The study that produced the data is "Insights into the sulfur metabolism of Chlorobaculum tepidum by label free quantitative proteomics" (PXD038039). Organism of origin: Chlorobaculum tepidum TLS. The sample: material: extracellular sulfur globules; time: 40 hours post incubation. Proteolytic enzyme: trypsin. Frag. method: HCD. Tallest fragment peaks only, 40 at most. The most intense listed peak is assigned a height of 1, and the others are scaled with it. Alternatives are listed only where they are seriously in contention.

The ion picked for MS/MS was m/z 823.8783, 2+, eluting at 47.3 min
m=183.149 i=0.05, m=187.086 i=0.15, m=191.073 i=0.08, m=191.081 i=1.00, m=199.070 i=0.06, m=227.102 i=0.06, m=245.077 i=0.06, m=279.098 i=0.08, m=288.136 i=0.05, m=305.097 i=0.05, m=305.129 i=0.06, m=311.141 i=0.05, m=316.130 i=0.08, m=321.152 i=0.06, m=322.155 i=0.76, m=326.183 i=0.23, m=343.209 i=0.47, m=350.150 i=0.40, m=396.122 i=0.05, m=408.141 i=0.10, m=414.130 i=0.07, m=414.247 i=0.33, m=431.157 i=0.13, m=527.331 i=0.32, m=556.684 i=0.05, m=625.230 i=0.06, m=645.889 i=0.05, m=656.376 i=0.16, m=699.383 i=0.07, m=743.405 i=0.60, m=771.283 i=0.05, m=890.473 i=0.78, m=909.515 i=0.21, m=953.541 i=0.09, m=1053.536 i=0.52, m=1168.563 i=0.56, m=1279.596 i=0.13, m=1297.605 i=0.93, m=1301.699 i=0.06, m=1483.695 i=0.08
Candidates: {"YWEDYFSELAPAR": "secure, 99%"}
Modifications: none
Theoretical neutral mass: 1645.7413 Da
Intensity explained: 74%
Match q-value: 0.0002
Organism: Chlorobaculum tepidum
Residues whose order the peaks leave open: P11-R13
What each peak is:
| m/z | ion |
|---|---|
| 343.209 | y3 |
| 414.247 | y4 |
| 527.331 | y5 |
| 656.376 | y6 |
| 743.405 | y7 |
| 890.473 | y8 |
| 1053.536 | y9 |
| 1168.563 | y10 |
| 1297.605 | y11 |
| 1483.695 | y12 |
| 350.150 | b2 |
| 326.183 | y3-NH3 |
| 1279.596 | y11-H2O |
| 322.155 | a2 |
| 245.077 | internal-ED |
| 279.098 | internal-DY |
| 288.136 | internal-WE-CO |
| 311.141 | internal-YF |
| 316.130 | internal-WE |
| 408.141 | internal-EDY |
| 431.157 | internal-WED |